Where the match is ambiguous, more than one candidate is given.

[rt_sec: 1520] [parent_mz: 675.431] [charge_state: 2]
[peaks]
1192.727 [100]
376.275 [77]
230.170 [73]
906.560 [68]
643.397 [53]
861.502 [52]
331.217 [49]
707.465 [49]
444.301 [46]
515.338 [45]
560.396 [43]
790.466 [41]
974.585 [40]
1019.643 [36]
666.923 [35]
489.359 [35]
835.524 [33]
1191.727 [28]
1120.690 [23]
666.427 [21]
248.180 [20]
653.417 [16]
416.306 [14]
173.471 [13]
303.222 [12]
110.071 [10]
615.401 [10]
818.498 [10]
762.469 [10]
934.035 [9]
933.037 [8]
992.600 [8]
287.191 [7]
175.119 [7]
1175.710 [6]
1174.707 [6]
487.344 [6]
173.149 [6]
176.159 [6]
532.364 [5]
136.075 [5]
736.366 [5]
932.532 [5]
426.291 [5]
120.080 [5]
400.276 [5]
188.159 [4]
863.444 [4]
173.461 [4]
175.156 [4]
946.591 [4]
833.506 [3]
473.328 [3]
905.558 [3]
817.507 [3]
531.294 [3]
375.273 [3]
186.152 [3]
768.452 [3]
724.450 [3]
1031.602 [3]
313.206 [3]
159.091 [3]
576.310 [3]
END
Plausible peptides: {"[TMT6plex]-TIAQFAIK[TMT6plex]": "near certain, 99%"}
PTMs: a TMT 6/10/11-plex tag on the N-terminus and a TMT 6/10/11-plex tag on K8
Formula: C58[13C]8H110N12[15N]2O15
Backbone bonds with an ion: 7 of 7
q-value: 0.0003
Organism: Chaetomium thermophilum
Measured neutral mass: 1348.847 Da
Order not shown by the fragments: none
Peaks accounted for:
376.28: y1
230.17: tag ion
906.56: y6
643.40: b4
861.50: b6
331.22: b1
707.47: y4
444.30: b2
515.34: b3
560.40: y3
790.47: b5
974.59: b7
1019.64: y7
666.92: precursor-17(2+)
489.36: y2
835.52: y5
666.43: precursor-18(2+)
416.31: a2
303.22: a1
615.40: a4
818.50: y5-17
762.47: a5
487.34: a3
426.29: b2-18
120.08: immonium F
946.59: a7
833.51: a6

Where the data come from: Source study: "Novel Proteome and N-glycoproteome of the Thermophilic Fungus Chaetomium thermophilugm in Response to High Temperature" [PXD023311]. Sample: Thermochaetoides thermophila. Sample details: strain: CGMCC 3.17990; material: mycelium; medium: CCM medium; time: 3 days growth; temperature: 30, 50 and 55 °C mixed in one TMT set; fraction: 11. Protease for the digest: trypsin. Fragmentation was carried out by HCD, with Q Exactive Plus as the instrument.